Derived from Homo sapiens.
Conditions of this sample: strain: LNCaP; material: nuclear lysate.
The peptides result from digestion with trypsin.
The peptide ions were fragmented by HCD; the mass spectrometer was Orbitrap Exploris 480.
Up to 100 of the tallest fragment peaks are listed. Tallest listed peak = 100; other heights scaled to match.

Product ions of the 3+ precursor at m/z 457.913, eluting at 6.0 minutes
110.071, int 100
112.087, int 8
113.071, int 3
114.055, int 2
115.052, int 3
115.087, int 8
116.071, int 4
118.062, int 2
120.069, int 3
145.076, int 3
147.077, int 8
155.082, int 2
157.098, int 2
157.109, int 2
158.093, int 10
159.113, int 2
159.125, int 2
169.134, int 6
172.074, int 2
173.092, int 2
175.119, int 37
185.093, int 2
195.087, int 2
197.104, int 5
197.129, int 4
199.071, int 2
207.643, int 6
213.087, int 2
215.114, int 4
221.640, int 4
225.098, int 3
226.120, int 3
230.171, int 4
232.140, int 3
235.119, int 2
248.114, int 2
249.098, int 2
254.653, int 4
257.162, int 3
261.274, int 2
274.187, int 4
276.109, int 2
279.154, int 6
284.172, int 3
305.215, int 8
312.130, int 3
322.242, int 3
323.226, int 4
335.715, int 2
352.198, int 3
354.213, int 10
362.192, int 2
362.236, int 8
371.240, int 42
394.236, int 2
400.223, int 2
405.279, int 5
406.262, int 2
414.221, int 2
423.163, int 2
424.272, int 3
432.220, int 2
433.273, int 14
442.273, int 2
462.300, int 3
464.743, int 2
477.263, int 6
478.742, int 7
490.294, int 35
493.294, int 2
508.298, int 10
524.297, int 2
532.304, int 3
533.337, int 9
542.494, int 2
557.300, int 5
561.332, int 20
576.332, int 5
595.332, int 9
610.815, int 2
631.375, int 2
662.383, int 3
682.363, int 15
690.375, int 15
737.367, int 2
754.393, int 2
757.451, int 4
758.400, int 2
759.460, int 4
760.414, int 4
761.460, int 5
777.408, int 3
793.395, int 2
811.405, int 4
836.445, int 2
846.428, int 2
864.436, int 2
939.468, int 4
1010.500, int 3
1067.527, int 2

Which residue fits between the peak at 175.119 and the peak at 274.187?
Observed 99.068, residue mass 99.068, matched to valine (V).

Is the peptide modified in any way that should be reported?
Yes; a TMTpro tag on the N-terminus.

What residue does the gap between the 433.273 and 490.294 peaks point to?
The step is 57.021; glycine (G) has residue mass 57.021 and matches it.

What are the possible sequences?
- [TMTpro]-GAGAESSHPVR	high

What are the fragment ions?
immonium H	110.071
immonium R-NH3	112.087
y1-H2O	157.109
y1-NH3	158.093
int(PV-CO)	169.134
y1	175.119
int(SH-CO)	197.104
int(PV)	197.129
int(SH)	225.098
int(HP)	235.119
y4^2	254.653
y2-NH3	257.162
y2	274.187
tag ion	305.215
int(SSH)	312.130
y3-NH3	354.213
b1	362.236
y3	371.240
a2	405.279
b2	433.273
a3	462.300
b3	490.294
y4	508.298
a4	533.337
b4	561.332
y5	595.332
a5	662.383
y6	682.363
b5	690.375
b6	777.408
y7-H2O	793.395
y7	811.405
a7	836.445
b7-H2O	846.428
b7	864.436
y9	939.468
y10	1010.500